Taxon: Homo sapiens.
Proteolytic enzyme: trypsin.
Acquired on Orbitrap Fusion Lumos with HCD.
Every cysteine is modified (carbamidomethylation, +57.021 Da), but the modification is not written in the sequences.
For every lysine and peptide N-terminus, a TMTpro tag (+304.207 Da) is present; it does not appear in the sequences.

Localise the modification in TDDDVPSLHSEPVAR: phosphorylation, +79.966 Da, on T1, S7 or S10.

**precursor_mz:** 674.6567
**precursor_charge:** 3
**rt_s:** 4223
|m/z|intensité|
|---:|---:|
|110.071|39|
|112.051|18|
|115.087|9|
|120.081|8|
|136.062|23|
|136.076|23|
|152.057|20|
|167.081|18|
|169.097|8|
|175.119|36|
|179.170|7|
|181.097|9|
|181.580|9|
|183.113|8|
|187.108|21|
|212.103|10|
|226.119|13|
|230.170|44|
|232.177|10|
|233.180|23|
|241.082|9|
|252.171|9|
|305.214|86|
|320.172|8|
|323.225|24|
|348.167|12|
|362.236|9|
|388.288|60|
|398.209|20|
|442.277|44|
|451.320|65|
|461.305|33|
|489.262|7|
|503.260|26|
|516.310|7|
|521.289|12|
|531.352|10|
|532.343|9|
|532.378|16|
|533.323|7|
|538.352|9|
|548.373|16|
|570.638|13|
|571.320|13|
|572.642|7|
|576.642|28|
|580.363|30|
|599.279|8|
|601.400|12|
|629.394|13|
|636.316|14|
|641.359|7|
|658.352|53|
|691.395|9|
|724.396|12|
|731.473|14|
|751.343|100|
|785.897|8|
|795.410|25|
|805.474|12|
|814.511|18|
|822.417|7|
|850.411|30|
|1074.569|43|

It is S7, and not S10, that fits y7++ at 398.209, y6 at 658.352 and y7 at 795.410. The ions b3 at 636.316, b4 at 751.343 and b5 at 850.411 fit S7 and not T1. Localized to S7: TDDDVPS(ph)LHSEPVAR.

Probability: 0.99
Ion assignments: 175.119 [y1], 442.277 [y4], 571.320 [y5], 658.352 [y6], 795.410 [y7], 398.209 [y7++], 521.289 [b2], 636.316 [b3], 751.343 [b4], 850.411 [b5], 489.262 [y9-H3PO4++], 1074.569 [y10-H3PO4], 822.417 [a5], 110.071 [imm. H], 305.214 [whole tag]